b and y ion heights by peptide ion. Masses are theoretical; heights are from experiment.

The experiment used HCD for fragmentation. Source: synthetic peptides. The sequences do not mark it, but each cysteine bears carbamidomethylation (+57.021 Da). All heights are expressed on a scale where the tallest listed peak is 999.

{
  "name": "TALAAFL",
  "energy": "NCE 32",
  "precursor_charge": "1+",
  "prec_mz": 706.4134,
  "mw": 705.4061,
  "ms2": [[173.092,539,"b2"],[279.170,370,"y2"],[286.176,999,"b3"],[357.213,709,"b4"],[428.250,519,"b5"],[575.319,120,"b6"]]
}

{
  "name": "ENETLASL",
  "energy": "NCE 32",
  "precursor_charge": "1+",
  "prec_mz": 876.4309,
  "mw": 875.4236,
  "ms2": [[132.102,35,"y1"],[219.134,280,"y2"],[244.093,999,"b2"],[290.171,105,"y3"],[373.135,666,"b3"],[403.255,53,"y4"],[474.183,508,"b4"],[504.303,35,"y5"],[587.267,263,"b5"],[658.304,210,"b6"],[745.336,70,"b7"]]
}

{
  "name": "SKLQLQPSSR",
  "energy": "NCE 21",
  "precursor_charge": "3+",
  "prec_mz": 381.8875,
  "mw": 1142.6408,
  "ms2": [[175.119,10,"y1"],[216.134,30,"b2"],[223.622,160,"y4^2"],[229.142,10,"b4^2"],[262.151,20,"y2"],[285.684,70,"b5^2"],[329.218,10,"b3"],[349.183,50,"y3"],[349.713,70,"b6^2"],[446.236,999,"y4"],[457.277,150,"b4"],[570.361,160,"b5"],[574.294,30,"y5"],[698.420,30,"b6"]]
}

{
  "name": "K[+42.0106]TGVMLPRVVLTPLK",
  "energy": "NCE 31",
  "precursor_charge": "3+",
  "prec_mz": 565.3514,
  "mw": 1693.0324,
  "ms2": [[147.113,120,"y1"],[260.197,20,"y2"],[272.160,140,"b2"],[329.182,40,"b3"],[357.250,210,"y3"],[428.250,30,"b4"],[458.297,30,"y4"],[511.840,60,"y9^2"],[512.802,10,"b9^2"],[562.336,30,"b10^2"],[568.382,60,"y10^2"],[571.381,10,"y5"],[618.878,30,"b11^2"],[633.902,210,"y11^2"],[669.402,30,"b12^2"],[683.436,70,"y12^2"],[711.947,999,"y13^2"],[762.471,569,"y14^2"],[1022.672,70,"y9"],[1123.666,20,"b10"],[1135.756,10,"y10"],[1266.797,10,"y11"],[1337.797,10,"b12"]]
}

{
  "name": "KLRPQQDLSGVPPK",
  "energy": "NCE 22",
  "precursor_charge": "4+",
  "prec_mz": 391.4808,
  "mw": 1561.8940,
  "ms2": [[147.113,90,"y1"],[171.113,120,"y3^2"],[244.166,190,"y2"],[292.674,10,"y6^2"],[341.218,999,"y3"],[356.205,50,"b9^3"],[375.212,10,"b10^3"],[376.232,20,"b6^2"],[433.746,390,"b7^2"],[440.287,10,"y4"],[490.288,220,"b8^2"],[497.308,70,"y5"],[533.804,90,"b9^2"],[562.315,929,"b10^2"],[584.340,70,"y6"],[611.849,40,"b11^2"]]
}

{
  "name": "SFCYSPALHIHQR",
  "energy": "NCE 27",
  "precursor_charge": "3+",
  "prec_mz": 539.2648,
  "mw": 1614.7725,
  "ms2": [[175.119,20,"y1"],[235.108,130,"b2"],[303.178,20,"y2"],[345.693,20,"y5^2"],[395.138,70,"b3"],[402.235,20,"y6^2"],[437.754,20,"y7^2"],[440.236,80,"y3"],[486.280,340,"y8^2"],[529.796,430,"y9^2"],[553.320,60,"y4"],[611.328,490,"y10^2"],[690.379,100,"y5"],[691.343,999,"y11^2"],[803.464,30,"y6"],[874.501,20,"y7"],[971.553,80,"y8"],[1058.585,40,"y9"]]
}

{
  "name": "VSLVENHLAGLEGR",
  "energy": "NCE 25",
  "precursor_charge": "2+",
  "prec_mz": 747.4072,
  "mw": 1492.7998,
  "ms2": [[175.119,110,"y1"],[187.108,110,"b2"],[232.140,500,"y2"],[300.192,400,"b3"],[361.183,190,"y3"],[399.260,210,"b4"],[426.738,20,"y8^2"],[474.267,30,"y4"],[483.759,180,"y9^2"],[528.303,70,"b5"],[531.289,519,"y5"],[548.281,250,"y10^2"],[597.815,729,"y11^2"],[602.326,859,"y6"],[642.346,90,"b6"],[654.357,849,"y12^2"],[697.873,839,"y13^2"],[715.410,729,"y7"],[779.405,420,"b7"],[852.469,579,"y8"],[892.489,460,"b8"],[963.526,320,"b9"],[966.512,719,"y9"],[1020.547,40,"b10"],[1095.554,999,"y10"],[1133.631,150,"b11"],[1194.623,340,"y11"],[1262.674,260,"b12"],[1307.707,90,"y12"],[1394.739,20,"y13"]]
}

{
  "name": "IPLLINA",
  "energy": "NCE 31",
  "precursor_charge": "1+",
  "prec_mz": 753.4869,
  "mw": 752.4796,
  "ms2": [[204.098,100,"y2"],[211.144,430,"b2"],[317.182,40,"y3"],[324.228,999,"b3"],[430.266,30,"y4"],[437.312,739,"b4"],[550.396,170,"b5"],[640.403,200,"y6"],[664.439,60,"b6"]]
}

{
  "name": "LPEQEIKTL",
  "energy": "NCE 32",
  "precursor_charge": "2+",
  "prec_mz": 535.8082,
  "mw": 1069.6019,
  "ms2": [[132.102,320,"y1"],[211.144,130,"b2"],[233.150,539,"y2"],[340.187,40,"b3"],[361.245,200,"y3"],[468.245,50,"b4"],[470.261,350,"b8^2"],[474.329,80,"y4"],[479.266,999,"y8^2"],[597.288,330,"b5"],[603.371,60,"y5"],[710.372,130,"b6"],[731.430,170,"y6"],[838.467,210,"b7"],[860.472,180,"y7"],[939.515,70,"b8"],[957.525,220,"y8"]]
}

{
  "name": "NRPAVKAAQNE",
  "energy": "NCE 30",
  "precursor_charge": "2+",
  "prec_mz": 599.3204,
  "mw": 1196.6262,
  "ms2": [[148.060,110,"y1"],[262.103,559,"y2"],[271.151,639,"b2"],[390.162,200,"y3"],[404.743,80,"b8^2"],[439.241,150,"b4"],[461.199,110,"y4"],[468.772,380,"b9^2"],[525.794,509,"b10^2"],[532.236,80,"y5"],[538.310,999,"b5"],[660.331,180,"y6"],[666.405,500,"b6"],[737.442,420,"b7"],[808.479,440,"b8"],[927.489,390,"y9"],[936.537,380,"b9"]]
}

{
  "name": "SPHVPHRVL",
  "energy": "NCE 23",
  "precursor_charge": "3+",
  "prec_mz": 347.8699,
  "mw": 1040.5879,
  "ms2": [[132.102,14,"y1"],[185.092,155,"b2"],[231.170,14,"y2"],[262.669,28,"y4^2"],[311.195,183,"y5^2"],[322.151,70,"b3"],[360.729,127,"y6^2"],[387.271,155,"y3"],[406.220,14,"b7^2"],[429.259,464,"y7^2"],[455.754,42,"b8^2"],[477.785,295,"y8^2"],[524.330,127,"y4"],[621.383,999,"y5"],[720.452,99,"y6"]]
}

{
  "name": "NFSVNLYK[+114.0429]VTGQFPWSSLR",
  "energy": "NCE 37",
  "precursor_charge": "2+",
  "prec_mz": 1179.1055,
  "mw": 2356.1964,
  "ms2": [[175.119,310,"y1"],[262.119,669,"b2"],[288.203,110,"y2"],[349.151,200,"b3"],[375.235,120,"y3"],[448.219,100,"b4"],[462.267,180,"y4"],[562.262,110,"b5"],[648.346,140,"y5"],[675.346,210,"b6"],[745.399,829,"y6"],[892.468,360,"y7"],[1020.526,140,"y8"],[1077.548,739,"y9"],[1178.595,999,"y10"],[1179.616,799,"b9"],[1277.664,909,"y11"],[1519.802,410,"y12"],[1682.865,350,"y13"],[1795.949,160,"y14"],[1909.992,110,"y15"]]
}